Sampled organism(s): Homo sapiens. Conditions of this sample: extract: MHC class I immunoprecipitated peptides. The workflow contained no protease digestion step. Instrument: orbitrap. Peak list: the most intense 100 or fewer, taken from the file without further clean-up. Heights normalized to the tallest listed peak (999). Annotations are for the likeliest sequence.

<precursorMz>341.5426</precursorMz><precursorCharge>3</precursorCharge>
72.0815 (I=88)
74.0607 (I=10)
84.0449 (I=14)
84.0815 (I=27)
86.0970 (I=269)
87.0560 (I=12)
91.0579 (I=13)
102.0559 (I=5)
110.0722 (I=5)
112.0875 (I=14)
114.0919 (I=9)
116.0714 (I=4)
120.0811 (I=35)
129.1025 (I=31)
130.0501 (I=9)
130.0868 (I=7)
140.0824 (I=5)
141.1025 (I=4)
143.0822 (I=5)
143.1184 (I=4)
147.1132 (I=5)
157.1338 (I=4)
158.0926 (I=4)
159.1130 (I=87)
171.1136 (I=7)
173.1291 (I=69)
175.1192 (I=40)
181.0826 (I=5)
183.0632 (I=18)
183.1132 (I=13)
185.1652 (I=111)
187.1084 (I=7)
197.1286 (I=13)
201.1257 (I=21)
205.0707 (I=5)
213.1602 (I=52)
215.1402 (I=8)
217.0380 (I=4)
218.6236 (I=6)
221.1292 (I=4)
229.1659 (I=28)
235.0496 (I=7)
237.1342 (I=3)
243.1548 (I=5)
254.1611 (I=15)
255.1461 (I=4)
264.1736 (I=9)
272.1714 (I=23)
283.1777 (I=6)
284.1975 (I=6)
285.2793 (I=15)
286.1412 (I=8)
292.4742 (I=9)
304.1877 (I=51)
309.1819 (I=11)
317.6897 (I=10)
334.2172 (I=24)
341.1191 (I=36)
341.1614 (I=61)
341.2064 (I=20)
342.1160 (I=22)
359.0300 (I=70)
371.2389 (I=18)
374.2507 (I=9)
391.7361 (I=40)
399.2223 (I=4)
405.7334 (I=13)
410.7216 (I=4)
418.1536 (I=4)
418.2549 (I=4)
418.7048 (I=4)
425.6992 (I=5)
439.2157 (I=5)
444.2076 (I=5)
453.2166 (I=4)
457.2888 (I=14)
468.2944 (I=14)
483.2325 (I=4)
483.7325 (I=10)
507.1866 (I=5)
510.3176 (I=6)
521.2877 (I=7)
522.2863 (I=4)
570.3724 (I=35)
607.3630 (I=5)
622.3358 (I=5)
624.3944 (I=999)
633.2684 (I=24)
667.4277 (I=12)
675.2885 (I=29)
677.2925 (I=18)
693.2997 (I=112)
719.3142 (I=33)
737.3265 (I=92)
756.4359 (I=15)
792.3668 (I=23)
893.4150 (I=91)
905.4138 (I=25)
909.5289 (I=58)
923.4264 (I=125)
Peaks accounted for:
175.1192,y1
272.1714,y2
371.2389,y3
264.1736,y4^2
624.3944,y5
405.7334,y7^2
909.5289,y8
213.1602,b2
284.1975,b3
399.2223,b4
158.0926,y1-17
254.1611,y2-18
255.1461,y2-17
510.3176,y4-17
607.3630,y5-17
304.1877,y5-17^2
317.6897,b6-18^2
185.1652,a2
143.1184,internal VA-28
171.1136,internal VA
197.1286,internal VP
286.1412,internal VAD
72.0815,V immonium
86.0970,L/I immonium
112.0875,R-17 immonium
Potential peptides:
* IVADPRVPR (prob. 99%)
Mods: none
Chemical formula: C45H79N15O12
Precursor mass error: +2.6 ppm
Backbone bonds with an ion: 8 of 8
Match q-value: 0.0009
Protein: Testis-expressed protein 13C (TEX13C, A0A0J9YWL9)
Residues: 53-61
Protein's organism: Homo sapiens
Observed mass: 1021.606 Da